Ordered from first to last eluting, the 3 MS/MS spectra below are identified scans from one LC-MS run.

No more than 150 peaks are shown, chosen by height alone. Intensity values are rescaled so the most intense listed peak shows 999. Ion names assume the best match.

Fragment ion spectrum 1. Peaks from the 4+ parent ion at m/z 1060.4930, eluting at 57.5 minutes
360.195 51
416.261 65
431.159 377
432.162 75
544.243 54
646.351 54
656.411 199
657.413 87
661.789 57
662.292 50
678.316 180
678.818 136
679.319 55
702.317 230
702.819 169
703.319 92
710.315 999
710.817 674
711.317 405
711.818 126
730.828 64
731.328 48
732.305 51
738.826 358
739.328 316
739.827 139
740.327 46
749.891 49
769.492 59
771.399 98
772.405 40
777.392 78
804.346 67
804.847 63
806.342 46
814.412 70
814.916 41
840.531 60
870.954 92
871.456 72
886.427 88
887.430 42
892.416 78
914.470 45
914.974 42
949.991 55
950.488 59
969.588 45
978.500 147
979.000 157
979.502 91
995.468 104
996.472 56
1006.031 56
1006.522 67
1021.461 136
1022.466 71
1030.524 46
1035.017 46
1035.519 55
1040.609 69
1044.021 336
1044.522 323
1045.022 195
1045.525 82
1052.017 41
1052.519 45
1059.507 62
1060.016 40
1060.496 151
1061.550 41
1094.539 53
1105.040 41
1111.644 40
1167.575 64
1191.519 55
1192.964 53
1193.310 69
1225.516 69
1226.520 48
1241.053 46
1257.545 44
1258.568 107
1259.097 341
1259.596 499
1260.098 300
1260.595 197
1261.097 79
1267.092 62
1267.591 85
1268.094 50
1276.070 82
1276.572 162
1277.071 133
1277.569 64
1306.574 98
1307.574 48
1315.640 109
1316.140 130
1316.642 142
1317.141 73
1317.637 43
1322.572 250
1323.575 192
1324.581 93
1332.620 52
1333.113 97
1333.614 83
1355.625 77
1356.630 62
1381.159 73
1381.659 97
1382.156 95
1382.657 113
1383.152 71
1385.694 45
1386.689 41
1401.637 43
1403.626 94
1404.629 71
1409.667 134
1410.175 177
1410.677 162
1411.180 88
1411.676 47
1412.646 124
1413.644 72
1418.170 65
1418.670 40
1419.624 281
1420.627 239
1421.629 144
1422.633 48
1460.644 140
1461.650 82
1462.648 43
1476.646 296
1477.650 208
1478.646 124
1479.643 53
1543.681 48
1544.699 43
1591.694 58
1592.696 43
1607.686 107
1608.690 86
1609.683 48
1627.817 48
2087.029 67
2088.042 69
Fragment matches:
416.261	y3
646.351	y5
777.392	y6
892.416	y7
1021.461	y8
1225.516	y10
1322.572	y11
661.789	y11++
1419.624	y12
710.315	y12++
1476.646	y13
738.826	y13++
1607.686	y14
804.346	y14++
771.399	b7
886.427	b8
1385.694	b12
749.891	b13++
1627.817	b14
814.412	b14++
870.954	b15++
914.470	b16++
949.991	b17++
978.500	b18++
2087.029	b19
1044.021	b19++
1259.097	b23++
1315.640	b24++
1381.159	b25++
1409.667	b26++
1258.568	y11-CH4SO
1355.625	y12-CH4SO
678.316	y12-CH4SO++
1412.646	y13-CH4SO
1543.681	y14-CH4SO
1035.017	b19-H2O++
431.159	PSMD internal
544.243	PSMDI internal
432.162	PSMD internal iso1
662.292	y11++ iso1
678.818	y12-CH4SO++ iso1
679.319	y12-CH4SO++ iso2
710.817	y12++ iso1
711.317	y12++ iso2
711.818	y12++ iso3
739.328	y13++ iso1
739.827	y13++ iso2
740.327	y13++ iso3
772.405	b7 iso1
804.847	y14++ iso1
814.916	b14++ iso1
871.456	b15++ iso1
887.430	b8 iso1
914.974	b16++ iso1
950.488	b17++ iso1
979.000	b18++ iso1
979.502	b18++ iso2
1022.466	y8 iso1
1035.519	b19-H2O++ iso1
1044.522	b19++ iso1
1045.022	b19++ iso2
1045.525	b19++ iso3
1226.520	y10 iso1
1259.596	b23++ iso1
1260.098	b23++ iso2
1260.595	b23++ iso3
1316.140	b24++ iso1
1316.642	b24++ iso2
1317.141	b24++ iso3
1323.575	y11 iso1
1324.581	y11 iso2
1356.630	y12-CH4SO iso1
1381.659	b25++ iso1
1382.156	b25++ iso2
1382.657	b25++ iso3
1386.689	b12 iso1
1410.175	b26++ iso1
1410.677	b26++ iso2
1411.180	b26++ iso3
1413.644	y13-CH4SO iso1
1420.627	y12 iso1
1421.629	y12 iso2
1422.633	y12 iso3
1477.650	y13 iso1
1478.646	y13 iso2
1479.643	y13 iso3
1608.690	y14 iso1
1609.683	y14 iso2
2088.042	b19 iso1
Rank 1: LREGSLDDKEIELELSAGMPSMDIMGPPGM(+15.99)EDMTEQIR picked at isotope +2
P(correct): 98%
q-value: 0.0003
Precursor neutral mass: 4237.943 Da (M+2 peak)

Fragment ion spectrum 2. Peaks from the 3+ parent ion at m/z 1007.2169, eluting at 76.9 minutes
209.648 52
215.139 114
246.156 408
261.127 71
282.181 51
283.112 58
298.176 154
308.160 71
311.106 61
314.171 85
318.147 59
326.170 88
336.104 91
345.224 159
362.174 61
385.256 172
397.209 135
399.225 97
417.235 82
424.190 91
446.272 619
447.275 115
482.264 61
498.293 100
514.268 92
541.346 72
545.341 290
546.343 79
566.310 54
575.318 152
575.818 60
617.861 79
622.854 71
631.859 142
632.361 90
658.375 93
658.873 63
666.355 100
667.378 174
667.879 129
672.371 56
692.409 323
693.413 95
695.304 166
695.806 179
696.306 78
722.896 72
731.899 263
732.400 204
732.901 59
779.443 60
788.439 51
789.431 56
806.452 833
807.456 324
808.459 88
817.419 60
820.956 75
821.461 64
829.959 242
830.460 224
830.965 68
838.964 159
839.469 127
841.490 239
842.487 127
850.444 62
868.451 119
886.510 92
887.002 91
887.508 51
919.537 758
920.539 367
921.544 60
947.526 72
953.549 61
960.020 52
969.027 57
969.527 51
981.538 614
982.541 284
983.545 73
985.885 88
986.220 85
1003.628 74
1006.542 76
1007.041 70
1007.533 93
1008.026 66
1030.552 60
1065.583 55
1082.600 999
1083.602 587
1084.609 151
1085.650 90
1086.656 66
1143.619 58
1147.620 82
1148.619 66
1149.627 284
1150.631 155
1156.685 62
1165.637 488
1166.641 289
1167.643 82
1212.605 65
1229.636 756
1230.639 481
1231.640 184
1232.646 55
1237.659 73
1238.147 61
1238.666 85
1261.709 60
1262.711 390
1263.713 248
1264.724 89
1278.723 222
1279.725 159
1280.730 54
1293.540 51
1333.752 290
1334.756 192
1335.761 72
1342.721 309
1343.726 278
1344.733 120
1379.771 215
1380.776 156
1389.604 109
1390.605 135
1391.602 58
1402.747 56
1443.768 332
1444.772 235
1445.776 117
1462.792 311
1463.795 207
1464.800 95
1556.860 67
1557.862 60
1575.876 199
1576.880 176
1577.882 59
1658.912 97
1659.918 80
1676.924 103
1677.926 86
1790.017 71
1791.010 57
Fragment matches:
246.156	y2
345.224	y3
446.272	y4
545.341	y5
692.409	y6
806.452	y7
919.537	y8
1082.600	y9
1229.636	y10
1342.721	y11
1443.768	y12
1556.860	y13
417.235	b4
868.451	b8
981.538	b9
1149.627	b11
575.318	b11++
1262.711	b12
631.859	b12++
1333.752	b13
667.378	b13++
1462.792	b14
731.899	b14++
1575.876	b15
788.439	b15++
1676.924	b16
838.964	b16++
1790.017	b17
969.027	b18++
1237.659	b22++
789.431	y7-NH3
1065.583	y9-NH3
1165.637	y10-CH4SO
1212.605	y10-NH3
1278.723	y11-CH4SO
1379.771	y12-CH4SO
298.176	b3-H2O
399.225	b4-H2O
498.293	b5-H2O
850.444	b8-H2O
482.264	b9-H2O++
566.310	b11-H2O++
622.854	b12-H2O++
658.375	b13-H2O++
722.896	b14-H2O++
779.443	b15-H2O++
1658.912	b16-H2O
829.959	b16-H2O++
886.510	b17-H2O++
960.020	b18-H2O++
215.139	TI internal
261.127	LM(+15.99) internal
282.181	LPA internal
283.112	M(+15.99)Y-CO internal
311.106	M(+15.99)Y internal
314.171	LAE internal
362.174	TLM(+15.99) internal
424.190	LM(+15.99)Y internal
447.275	y4 iso1
546.343	y5 iso1
575.818	b11++ iso1
632.361	b12++ iso1
658.873	b13-H2O++ iso1
667.879	b13++ iso1
693.413	y6 iso1
732.400	b14++ iso1
732.901	b14++ iso2
807.456	y7 iso1
808.459	y7 iso2
830.460	b16-H2O++ iso1
830.965	b16-H2O++ iso2
839.469	b16++ iso1
920.539	y8 iso1
921.544	y8 iso2
969.527	b18++ iso1
982.541	b9 iso1
983.545	b9 iso2
1083.602	y9 iso1
1084.609	y9 iso2
1150.631	b11 iso1
1166.641	y10-CH4SO iso1
1167.643	y10-CH4SO iso2
1230.639	y10 iso1
1231.640	y10 iso2
1232.646	y10 iso3
1263.713	b12 iso1
1264.724	b12 iso2
1279.725	y11-CH4SO iso1
1280.730	y11-CH4SO iso2
1334.756	b13 iso1
1335.761	b13 iso2
1343.726	y11 iso1
1344.733	y11 iso2
1380.776	y12-CH4SO iso1
1444.772	y12 iso1
1445.776	y12 iso2
1463.795	b14 iso1
1464.800	b14 iso2
1557.862	y13 iso1
1576.880	b15 iso1
1577.882	b15 iso2
1659.918	b16-H2O iso1
1677.926	b16 iso1
1791.010	b17 iso1
Rank 1: TTITVQSHLPALAELTLM(+15.99)YLNFVTVAR picked at isotope +1
P(correct): 99%
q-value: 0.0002
Precursor neutral mass: 3018.629 Da (M+1 peak)

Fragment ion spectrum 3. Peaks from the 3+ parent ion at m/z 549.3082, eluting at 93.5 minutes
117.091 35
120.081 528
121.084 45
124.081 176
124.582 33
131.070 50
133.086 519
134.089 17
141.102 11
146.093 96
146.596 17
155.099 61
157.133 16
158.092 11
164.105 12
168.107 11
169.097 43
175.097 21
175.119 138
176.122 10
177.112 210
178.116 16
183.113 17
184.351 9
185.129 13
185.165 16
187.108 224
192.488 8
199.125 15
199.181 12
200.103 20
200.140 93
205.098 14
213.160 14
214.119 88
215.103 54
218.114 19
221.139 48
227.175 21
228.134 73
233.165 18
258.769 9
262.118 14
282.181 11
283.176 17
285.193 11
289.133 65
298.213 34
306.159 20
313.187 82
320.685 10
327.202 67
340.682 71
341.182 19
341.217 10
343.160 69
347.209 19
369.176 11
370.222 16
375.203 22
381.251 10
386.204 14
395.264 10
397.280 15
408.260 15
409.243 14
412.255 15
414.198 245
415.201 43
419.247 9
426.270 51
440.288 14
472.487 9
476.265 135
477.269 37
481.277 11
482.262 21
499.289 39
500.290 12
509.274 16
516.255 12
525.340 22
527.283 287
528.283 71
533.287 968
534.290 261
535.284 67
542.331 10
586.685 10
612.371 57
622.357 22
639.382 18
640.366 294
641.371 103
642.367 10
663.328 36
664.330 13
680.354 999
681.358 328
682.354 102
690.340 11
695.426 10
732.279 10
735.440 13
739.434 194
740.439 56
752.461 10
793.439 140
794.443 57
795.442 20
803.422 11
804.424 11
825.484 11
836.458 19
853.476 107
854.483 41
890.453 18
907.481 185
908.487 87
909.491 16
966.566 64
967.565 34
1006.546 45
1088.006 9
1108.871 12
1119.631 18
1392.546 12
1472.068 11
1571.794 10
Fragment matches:
175.119	y1
306.159	y2
419.247	y3
476.265	y4
533.287	y5
680.354	y6
340.682	y6++
793.439	y7
907.481	y8
1006.546	y9
1119.631	y10
215.103	b2
343.160	b3
414.198	b4
527.283	b5
640.366	b6
739.434	b7
853.476	b8
966.566	b9
158.092	y1-NH3
289.133	y2-NH3
516.255	y5-NH3
663.328	y6-NH3
890.453	y8-NH3
509.274	b5-H2O
622.357	b6-H2O
836.458	b8-NH3
187.108	a2
386.204	a4
499.289	a5
612.371	a6
825.484	a8
157.133	AI-CO internal
185.129	AI internal
185.165	LV-CO internal
199.181	IL-CO internal
200.103	QA internal
200.140	VQ-CO internal
205.098	FG internal
213.160	LV internal
214.119	VN internal
227.175	IL internal
228.134	VQ internal
262.118	FGG internal
298.213	AIL internal
313.187	QAI internal
327.202	LVN internal
375.203	NIF internal
397.280	AILV internal
412.255	VQAI internal
426.270	QAIL internal
440.288	ILVN internal
120.081	Imm-F
121.084	Imm-F iso1
176.122	y1 iso1
341.182	y6++ iso1
415.201	b4 iso1
477.269	y4 iso1
500.290	a5 iso1
528.283	b5 iso1
534.290	y5 iso1
641.371	b6 iso1
664.330	y6-NH3 iso1
681.358	y6 iso1
740.439	b7 iso1
794.443	y7 iso1
795.442	y7 iso2
854.483	b8 iso1
908.487	y8 iso1
909.491	y8 iso2
967.565	b9 iso1
Rank 1: N(+0.98)VQAILVNIFGGIMR
P(correct): 98%
Precursor neutral mass: 1644.903 Da

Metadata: This sample is of Cupriavidus necator H16 origin. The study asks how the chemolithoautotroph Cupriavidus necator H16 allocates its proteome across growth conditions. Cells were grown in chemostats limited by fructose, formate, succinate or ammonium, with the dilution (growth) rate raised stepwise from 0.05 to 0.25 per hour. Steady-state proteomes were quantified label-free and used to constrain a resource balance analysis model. Sample conditions: strain: H16 (DSM 428); genome: GCA_000009285.2; material: whole cells; setting: chemostat steady state; medium: minimal medium, ammonium limitation (fructose carbon source); dilution rate: 0.20 per hour. Proteolysis: trypsin. Measured on Q Exactive HF (HCD).